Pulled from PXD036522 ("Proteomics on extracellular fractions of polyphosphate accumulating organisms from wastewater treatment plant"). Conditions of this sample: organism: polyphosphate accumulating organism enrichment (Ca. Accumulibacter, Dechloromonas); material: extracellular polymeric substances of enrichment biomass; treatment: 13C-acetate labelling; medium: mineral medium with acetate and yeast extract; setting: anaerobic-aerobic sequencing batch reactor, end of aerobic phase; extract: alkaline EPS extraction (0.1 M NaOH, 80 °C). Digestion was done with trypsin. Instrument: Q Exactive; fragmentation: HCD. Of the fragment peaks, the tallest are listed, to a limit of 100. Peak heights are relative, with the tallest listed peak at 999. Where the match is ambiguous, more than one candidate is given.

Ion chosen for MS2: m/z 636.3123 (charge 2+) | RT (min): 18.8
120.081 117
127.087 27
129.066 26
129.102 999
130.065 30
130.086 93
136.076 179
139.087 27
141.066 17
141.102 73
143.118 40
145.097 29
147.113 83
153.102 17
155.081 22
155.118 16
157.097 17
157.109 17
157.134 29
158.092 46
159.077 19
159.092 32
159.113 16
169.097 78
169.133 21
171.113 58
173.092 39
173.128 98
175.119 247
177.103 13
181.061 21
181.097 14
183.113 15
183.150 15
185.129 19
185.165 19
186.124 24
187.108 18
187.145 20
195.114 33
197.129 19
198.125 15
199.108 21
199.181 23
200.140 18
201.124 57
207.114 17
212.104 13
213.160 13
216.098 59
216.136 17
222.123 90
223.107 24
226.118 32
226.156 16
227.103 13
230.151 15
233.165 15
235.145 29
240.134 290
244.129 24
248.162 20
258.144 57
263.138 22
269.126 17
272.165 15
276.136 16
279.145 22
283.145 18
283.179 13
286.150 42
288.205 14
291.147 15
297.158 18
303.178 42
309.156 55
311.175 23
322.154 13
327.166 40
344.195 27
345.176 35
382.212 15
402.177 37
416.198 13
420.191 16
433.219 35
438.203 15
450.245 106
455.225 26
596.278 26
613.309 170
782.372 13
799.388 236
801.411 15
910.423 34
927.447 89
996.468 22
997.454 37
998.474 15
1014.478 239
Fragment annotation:
y1 +R	175.119
y2 +Q	303.178
y3 +F	450.245
y4 +Y	613.309
y5 +W	799.388
y6 +Q	927.447
y7 +S	1014.478
b2 +EK	258.144
b3 +S	345.176
y1-H2O	157.109
y1-NH3	158.092
y2-NH3	286.150
y3-NH3	433.219
y4-NH3	596.278
y6-NH3	910.423
y7-H2O	996.468
y7-NH3	997.454
b2-H2O	240.134
b3-H2O	327.166
b4-H2O	455.225
a2	230.151
int(KS-H2O)	198.125
int(SQ)	216.098
int(KS)	216.136
int(FQ)	276.136
int(KSQ)	344.195
int(SQW)	402.177
imm(F)	120.081
imm(Y)	136.076
imm(W)	159.092
Likeliest peptide: EKSQWYFQR
Match confidence: high
Modified residues: none
Elemental formula: C59H82N16O16
Explained intensity: 45%
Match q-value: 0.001
Neutral mass: 1270.610 Da